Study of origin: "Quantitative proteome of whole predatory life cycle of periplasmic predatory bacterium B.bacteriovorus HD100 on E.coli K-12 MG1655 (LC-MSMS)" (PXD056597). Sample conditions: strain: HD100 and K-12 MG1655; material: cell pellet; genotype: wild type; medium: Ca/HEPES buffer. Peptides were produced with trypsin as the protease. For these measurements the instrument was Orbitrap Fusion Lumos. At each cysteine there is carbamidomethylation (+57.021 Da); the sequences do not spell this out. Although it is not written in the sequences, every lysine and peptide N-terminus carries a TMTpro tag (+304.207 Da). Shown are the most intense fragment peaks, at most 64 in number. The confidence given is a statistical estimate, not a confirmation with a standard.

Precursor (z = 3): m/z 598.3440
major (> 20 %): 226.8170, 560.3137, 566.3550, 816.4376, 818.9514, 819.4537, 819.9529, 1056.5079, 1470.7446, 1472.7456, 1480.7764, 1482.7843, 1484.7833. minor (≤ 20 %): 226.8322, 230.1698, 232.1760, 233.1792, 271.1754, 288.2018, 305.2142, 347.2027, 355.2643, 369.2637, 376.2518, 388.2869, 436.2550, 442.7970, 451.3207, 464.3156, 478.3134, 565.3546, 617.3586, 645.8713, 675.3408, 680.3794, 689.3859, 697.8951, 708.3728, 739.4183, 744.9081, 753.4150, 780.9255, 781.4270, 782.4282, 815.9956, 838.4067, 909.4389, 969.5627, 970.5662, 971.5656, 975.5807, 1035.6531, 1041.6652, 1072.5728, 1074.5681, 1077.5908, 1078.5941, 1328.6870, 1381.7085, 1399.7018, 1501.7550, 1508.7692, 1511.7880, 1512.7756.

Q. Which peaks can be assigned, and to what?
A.
* 288.2018 = y2
* 560.3137 = y5
* 675.3408 = y6
* 838.4067 = y7
* 909.4389 = y8
* 1056.5079 = y9
* 369.2637 = b1²⁺
* 442.7970 = b2²⁺
* 478.3134 = b3²⁺
* 617.3586 = b5²⁺
* 645.8713 = b6²⁺
* 689.3859 = b7²⁺
* 753.4150 = b8²⁺
* 271.1754 = y2-NH3
* 680.3794 = b7-H2O²⁺
* 744.9081 = b8-NH3²⁺
* 305.2142 = cleaved tag

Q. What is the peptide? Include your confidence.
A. KFAYDGSQLR
Confidence in the match: 0.99

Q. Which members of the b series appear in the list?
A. b1, b2, b3, b5, b6, b7 and b8.

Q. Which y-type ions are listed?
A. y2, y5, y6, y7, y8 and y9.